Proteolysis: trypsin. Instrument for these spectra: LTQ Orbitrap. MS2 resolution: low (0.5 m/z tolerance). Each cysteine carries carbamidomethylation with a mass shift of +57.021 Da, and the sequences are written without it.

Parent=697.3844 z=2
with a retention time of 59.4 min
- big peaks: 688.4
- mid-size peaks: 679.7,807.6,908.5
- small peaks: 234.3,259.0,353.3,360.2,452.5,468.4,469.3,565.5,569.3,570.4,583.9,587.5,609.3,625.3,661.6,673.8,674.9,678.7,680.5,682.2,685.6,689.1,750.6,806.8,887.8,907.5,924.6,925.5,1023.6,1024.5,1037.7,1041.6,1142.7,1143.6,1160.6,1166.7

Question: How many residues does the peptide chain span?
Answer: Number of residues: 13.

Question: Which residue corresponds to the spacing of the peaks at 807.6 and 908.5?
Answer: The residue matching the gap of 100.9 is threonine (T), residue mass 101.0.

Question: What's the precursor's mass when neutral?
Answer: Neutral mass = 2 × (m/z − 1.00728) = 1392.754 Da.

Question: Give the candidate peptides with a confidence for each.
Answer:
  QVEETGANIVLSK[Label:13C(6)]	99%

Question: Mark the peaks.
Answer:
y(3) 353.3
y(4) 452.5
b(4)-H2O 468.4
b(5)-H2O 569.3
b(5)-NH3 570.4
y(6) 679.7
precursor-H2O++ 688.4
y(7) 750.6
y(8) 807.6
y(9) 908.5
b(9)-NH3 925.5
b(10)-NH3 1024.5
y(10) 1037.7
b(10) 1041.6
y(11) 1166.7

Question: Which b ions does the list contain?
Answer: b10.

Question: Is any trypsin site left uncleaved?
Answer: No site was missed.